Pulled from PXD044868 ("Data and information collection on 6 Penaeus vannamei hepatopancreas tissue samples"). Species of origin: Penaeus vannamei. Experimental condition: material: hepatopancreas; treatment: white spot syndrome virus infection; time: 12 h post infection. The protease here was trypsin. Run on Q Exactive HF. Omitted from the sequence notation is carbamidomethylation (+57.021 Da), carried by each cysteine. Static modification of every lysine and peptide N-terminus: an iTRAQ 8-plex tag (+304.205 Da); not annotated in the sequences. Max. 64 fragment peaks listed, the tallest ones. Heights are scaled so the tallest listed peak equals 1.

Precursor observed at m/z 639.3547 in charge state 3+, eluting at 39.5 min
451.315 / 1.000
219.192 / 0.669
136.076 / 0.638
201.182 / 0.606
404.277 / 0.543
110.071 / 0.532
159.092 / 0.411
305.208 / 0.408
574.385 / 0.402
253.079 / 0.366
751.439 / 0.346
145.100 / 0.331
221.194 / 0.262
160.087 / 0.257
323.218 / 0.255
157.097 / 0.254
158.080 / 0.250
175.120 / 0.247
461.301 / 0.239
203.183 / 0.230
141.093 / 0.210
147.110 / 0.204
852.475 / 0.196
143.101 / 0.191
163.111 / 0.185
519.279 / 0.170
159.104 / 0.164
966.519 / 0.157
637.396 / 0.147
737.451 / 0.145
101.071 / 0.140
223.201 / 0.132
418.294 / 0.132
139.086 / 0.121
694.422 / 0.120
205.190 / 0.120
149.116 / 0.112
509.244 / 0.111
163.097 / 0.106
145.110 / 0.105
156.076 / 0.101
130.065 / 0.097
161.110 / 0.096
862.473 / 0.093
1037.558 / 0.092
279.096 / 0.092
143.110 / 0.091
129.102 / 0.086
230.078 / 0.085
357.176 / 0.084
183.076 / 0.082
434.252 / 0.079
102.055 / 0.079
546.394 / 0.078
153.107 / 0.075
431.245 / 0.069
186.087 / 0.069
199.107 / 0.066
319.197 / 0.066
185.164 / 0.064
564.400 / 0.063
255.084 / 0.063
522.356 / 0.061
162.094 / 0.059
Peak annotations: 101.07 imm. Q, 136.08 imm. Y, 159.09 imm. W, 319.20 y2++, 404.28 b1, 451.32 y1, 461.30 b2, 546.39 a3, 574.39 b3, 637.40 y2, 694.42 y3, 737.45 b4, 751.44 y4, 852.48 b5, 862.47 y5-NH3, 966.52 b6, 1037.56 b7
Likeliest peptide: VGLYDNAQGGWK (confident)
Chemical formula: C73[13C]14H134N22[15N]2O24 | Precursor mass error: +0.5 ppm | Explained intensity: 37% | Bond coverage: 11 of 11 | Source protein: Beta-1,3-glucan-binding protein (C7M84_006714, A0A3R7PKG4) | Taxon: Penaeus vannamei | Precursor neutral mass: 1915.042 Da | Order taken from the database: none